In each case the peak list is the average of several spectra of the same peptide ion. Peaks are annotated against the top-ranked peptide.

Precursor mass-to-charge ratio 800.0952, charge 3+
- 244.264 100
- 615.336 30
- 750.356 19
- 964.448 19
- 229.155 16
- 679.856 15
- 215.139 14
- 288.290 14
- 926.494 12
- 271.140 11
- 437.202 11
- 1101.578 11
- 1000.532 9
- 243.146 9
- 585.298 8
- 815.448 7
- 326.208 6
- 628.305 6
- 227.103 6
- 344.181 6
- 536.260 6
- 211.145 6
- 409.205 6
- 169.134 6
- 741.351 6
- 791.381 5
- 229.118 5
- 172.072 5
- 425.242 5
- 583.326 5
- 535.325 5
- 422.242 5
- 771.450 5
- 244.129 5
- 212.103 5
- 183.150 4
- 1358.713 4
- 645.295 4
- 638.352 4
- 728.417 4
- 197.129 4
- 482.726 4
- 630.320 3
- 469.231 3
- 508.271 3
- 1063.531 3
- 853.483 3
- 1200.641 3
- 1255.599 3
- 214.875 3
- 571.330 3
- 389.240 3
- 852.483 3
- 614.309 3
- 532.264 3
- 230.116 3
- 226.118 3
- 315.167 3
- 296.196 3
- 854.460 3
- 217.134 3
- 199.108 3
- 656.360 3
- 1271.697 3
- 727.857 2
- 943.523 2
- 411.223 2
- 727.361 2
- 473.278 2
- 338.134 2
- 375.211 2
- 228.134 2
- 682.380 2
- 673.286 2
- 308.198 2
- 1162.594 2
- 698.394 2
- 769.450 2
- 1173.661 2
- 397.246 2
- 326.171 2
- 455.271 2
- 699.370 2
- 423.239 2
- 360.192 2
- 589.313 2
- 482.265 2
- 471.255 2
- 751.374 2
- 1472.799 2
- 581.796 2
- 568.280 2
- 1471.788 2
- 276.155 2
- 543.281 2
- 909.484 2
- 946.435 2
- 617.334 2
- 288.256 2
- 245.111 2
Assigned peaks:
ion	m/z
y2	276.155
y3	389.240
y5	615.336
y6	728.417
y7	815.448
y8	943.523
y9	1000.532
y10	1101.578
y11	1200.641
y12	1271.697
y13	1358.713
y13(2+)	679.856
y14	1471.788
b3	228.134
b4	315.167
y8-NH3	926.494
b7-NH3	638.352
int GVS-H2O	226.118
int GVS	244.129
int PELE	469.231
y14 M+1	1472.799
Candidate: AGVSNLLD[Carboxy]ILSAVTGQSIPELEK (99%)
PTMs: carboxylation on D8
Formula: C104H176N26O38
Calculated mass: 2397.2639 Da
Explained intensity: 22%
Backbone bonds with an ion: 14 of 22
Protein's organism: Escherichia coli
Order taken from the database: A1-V3, N5-I9, P19-E20, E22-K23

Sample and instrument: Sampled organism(s): Escherichia coli. MS/MS fragmentation: HCD.